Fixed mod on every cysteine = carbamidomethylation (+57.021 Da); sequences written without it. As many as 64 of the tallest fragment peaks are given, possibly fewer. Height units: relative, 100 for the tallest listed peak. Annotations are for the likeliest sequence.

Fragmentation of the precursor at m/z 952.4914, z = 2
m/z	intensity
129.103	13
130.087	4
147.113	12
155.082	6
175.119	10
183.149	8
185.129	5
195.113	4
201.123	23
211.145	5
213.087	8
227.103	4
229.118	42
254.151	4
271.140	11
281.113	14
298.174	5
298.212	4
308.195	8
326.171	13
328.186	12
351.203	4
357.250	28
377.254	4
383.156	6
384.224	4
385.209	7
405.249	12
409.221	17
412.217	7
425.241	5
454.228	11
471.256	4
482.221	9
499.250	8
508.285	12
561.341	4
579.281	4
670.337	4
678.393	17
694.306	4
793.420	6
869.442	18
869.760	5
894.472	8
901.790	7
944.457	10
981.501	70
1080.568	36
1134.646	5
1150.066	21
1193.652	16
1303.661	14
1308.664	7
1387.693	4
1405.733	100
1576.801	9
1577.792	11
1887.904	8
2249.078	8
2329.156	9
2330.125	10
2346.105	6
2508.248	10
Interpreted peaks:
175.119 → y_1+ +R
409.221 → y_3+ +SF
508.285 → y_4+ +V
678.393 → y_6+ +AV
793.420 → y_7+ +D
894.472 → y_8+ +T
981.501 → y_9+ +S
1080.568 → y_10+ +V
1193.652 → y_11+ +L
1405.733 → y_13+ +PD
1576.801 → y_15+ +GN
229.118 → b_2+ +DL
328.186 → b_3+ +V
385.209 → b_4+ +G
499.250 → b_5+ +N
482.221 → b_5-NH3+
579.281 → b_6-NH3+
694.306 → b_7-NH3+
201.123 → a_2+
471.256 → a_5+
213.087 → int(PD)
271.140 → int(VGN)
326.171 → int(PDL)
384.224 → int(LVGN)
425.241 → int(PDLV)
1577.792 → y_15+ iso1
Likeliest peptide: DLVGNPDLVSTDAVVSFR
Reliability: high
Mods: none | Molecular formula: C83H134N22O29 | Calculated mass: 1902.9687 Da | Matched intensity: 60% | Bonds covered: 13 of 17 | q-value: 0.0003 | Source protein: chitinase (LOC100829018, I1I5T0) | Taxon: Brachypodium distachyon | Order not fixed by the main ion series: D1-L2, P6-D7, A13-V14, S16-F17

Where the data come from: Sample source (organism): Brachypodium distachyon. Sample conditions: material: leaf; health: healthy; extract: co-immunoprecipitation eluate, in-gel trypsin digest. The sample was digested using trypsin. Measured on Q Exactive HF. The software merged each recognised isotope cluster into one peak at charge 1.